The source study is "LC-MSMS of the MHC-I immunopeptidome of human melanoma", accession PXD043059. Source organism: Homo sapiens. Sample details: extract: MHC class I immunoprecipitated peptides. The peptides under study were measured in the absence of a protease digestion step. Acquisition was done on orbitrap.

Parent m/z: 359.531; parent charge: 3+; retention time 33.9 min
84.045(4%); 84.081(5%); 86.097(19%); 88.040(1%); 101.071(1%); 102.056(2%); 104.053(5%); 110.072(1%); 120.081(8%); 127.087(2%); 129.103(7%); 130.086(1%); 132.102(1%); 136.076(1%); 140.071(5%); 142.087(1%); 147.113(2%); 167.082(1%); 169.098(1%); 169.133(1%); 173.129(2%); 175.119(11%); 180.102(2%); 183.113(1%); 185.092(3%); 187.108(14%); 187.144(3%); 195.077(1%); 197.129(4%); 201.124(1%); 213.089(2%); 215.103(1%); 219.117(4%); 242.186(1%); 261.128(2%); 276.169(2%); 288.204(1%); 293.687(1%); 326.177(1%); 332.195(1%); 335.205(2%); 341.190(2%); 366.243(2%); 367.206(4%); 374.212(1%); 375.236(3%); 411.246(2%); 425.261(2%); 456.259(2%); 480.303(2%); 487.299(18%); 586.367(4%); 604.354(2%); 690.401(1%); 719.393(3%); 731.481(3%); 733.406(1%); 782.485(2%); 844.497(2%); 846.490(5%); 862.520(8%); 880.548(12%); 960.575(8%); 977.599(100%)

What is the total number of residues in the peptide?
Residue count: 9.

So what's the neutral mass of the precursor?
Computed: 1075.571 Da. Method: (m/z − 1.00728) × 3.

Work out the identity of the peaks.
175.119: y1 +R
487.299: y4 +PSK
586.367: y5 +V
293.687: y5 2+
733.406: y6 +M(ox)
367.206: y6 2+
846.490: y7 +L
335.205: y6-CH4SO 2+
782.485: y7-CH4SO
213.089: b2-H2O
326.177: b3-H2O
102.056: a1
84.045: immonium E-H2O
84.081: immonium K-NH3
86.097: immonium L/I
104.053: immonium M

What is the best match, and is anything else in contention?
ETLM(ox)VPSKR [0.99]

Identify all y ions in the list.
y1, y4, y5, y6 and y7.

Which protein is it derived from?
Kinectin (KTN1, Q86UP2), residues 182 to 190.

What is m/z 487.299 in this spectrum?
The peak at m/z 487.299 comes from y4, that is, the last 4 residues (PSKR), charge 1+.